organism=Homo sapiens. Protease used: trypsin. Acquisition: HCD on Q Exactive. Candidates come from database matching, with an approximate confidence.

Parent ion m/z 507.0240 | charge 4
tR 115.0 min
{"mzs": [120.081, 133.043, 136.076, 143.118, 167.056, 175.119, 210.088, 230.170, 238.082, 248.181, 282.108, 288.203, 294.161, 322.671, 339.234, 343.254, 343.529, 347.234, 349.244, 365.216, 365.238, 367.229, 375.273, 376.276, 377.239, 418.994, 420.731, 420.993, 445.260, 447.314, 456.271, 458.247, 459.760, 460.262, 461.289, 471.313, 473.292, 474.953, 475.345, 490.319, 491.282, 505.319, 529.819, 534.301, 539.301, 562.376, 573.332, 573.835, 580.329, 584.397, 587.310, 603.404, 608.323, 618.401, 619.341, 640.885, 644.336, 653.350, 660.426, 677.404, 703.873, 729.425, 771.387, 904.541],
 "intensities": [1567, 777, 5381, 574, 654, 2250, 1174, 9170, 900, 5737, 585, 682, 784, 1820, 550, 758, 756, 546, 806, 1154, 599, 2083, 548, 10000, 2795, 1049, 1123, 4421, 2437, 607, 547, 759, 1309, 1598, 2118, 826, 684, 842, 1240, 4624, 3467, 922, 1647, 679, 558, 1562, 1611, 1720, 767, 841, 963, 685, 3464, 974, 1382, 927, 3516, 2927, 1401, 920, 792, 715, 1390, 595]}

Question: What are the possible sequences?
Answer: {"(tmt)-FNQTC(cam)SHFRIEK(tmt)": "99%"}

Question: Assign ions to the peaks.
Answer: 376.276: y1, 230.170: intact tag, 491.282: b2, 653.350: y8 2+, 377.239: b1, 461.289: y5 2+, 573.835: y7 2+ isotope, 529.819: y6 2+, 573.332: y7 2+, 120.081: imm. F, 619.341: b3, 618.401: y3, 505.319: y2, 349.244: a1, 703.873: y9 2+, 133.043: imm. C(cam), 904.541: y5-NH3